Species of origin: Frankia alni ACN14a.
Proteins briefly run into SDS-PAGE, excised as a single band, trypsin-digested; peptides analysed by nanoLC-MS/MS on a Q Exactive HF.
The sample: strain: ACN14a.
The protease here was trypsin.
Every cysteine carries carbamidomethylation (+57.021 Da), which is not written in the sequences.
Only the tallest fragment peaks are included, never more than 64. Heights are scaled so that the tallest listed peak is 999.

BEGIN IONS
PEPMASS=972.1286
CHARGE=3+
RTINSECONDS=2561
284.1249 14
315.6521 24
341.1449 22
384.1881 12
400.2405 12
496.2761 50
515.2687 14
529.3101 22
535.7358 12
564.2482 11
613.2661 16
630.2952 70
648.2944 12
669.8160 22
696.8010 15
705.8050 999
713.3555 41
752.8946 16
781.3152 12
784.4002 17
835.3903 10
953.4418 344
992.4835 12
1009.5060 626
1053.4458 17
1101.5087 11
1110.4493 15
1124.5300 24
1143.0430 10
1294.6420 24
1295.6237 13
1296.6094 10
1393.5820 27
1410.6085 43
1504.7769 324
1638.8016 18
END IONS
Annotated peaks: y7 713.36; y8 784.40; y11 1009.51; y12 1124.53; y14 1294.64; y16 1504.78; y16(2+) 752.89; y24(2+) 1143.04; b3 400.24; b4 515.27; b5 630.30; b5(2+) 315.65; b9(2+) 535.74; b10(2+) 564.25; b12(2+) 648.29; b13 1410.61; b13(2+) 705.81; b18(2+) 953.44; b22(2+) 1101.51; y3-NH3 384.19; y11-NH3 992.48; b5-NH3 613.27; b9-NH3 1053.45; b10-NH3 1110.45; b13-NH3 1393.58; b13-H2O(2+) 696.80; int. PAD 284.12; int. GPAD 341.14; int. PLGLD 496.28
Sequences that fit:
* SRRDDGYGYGPADPLGLDPGAAPAGSPER (very likely, 90%)
Mass error: -0.1 ppm | Intensity explained: 96% | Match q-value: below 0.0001 | From protein: FHA domain-containing protein (FRAAL6520, Q0RBP1) | Position in protein: 287-315 | Organism: Frankia alni | Observed mass: 2913.364 Da